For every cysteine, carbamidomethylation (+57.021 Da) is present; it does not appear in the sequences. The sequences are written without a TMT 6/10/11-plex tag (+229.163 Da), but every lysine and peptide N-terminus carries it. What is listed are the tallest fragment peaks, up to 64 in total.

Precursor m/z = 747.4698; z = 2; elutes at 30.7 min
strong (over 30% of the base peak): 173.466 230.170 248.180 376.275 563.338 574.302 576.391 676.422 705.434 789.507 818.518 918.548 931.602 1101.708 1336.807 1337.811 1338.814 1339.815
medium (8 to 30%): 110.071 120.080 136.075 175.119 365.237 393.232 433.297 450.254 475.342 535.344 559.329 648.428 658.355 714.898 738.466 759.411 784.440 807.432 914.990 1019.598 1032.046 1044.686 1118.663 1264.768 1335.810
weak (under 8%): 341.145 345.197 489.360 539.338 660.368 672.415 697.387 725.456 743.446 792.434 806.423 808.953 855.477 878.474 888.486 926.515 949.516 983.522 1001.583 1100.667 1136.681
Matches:
- YGLLLETVK 0.99
Formula: C65[13C]8H122N12[15N]2O18
Calculated mass: 1492.9271 Da
Intensity explained: 52%
Cleavages seen: 8 of 8
Source protein: Putative rho1 guanine nucleotide exchange factor (CTHT_0013450, G0S1F9)
Ion assignments: 376.275 = y1+, 475.342 = y2+, 576.391 = y3+, 705.434 = y4+, 818.518 = y5+, 931.602 = y6+, 1044.686 = y7+, 1101.708 = y8+, 393.232 = b1+, 450.254 = b2+, 563.338 = b3+, 676.422 = b4+, 789.507 = b5+, 918.548 = b6+, 1019.598 = b7+, 1118.663 = b8+, 1001.583 = b7-H2O+, 365.237 = a1+, 535.344 = a3+, 648.428 = a4+, 738.466 = parent-H2O++, 136.075 = imm(Y), 230.170 = cleaved tag

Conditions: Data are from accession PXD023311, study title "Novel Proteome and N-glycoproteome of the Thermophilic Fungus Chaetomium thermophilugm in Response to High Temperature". Sample origin: Thermochaetoides thermophila. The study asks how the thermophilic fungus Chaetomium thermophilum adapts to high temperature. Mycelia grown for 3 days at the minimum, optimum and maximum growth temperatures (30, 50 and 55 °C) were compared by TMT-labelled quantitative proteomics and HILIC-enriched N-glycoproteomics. Sample conditions: strain: CGMCC 3.17990; material: mycelium; medium: CCM medium; time: 3 days growth; temperature: 30, 50 and 55 °C mixed in one TMT set; fraction: 17. Cleavage enzyme: trypsin. Note that the data were acquired on Q Exactive Plus with HCD fragmentation.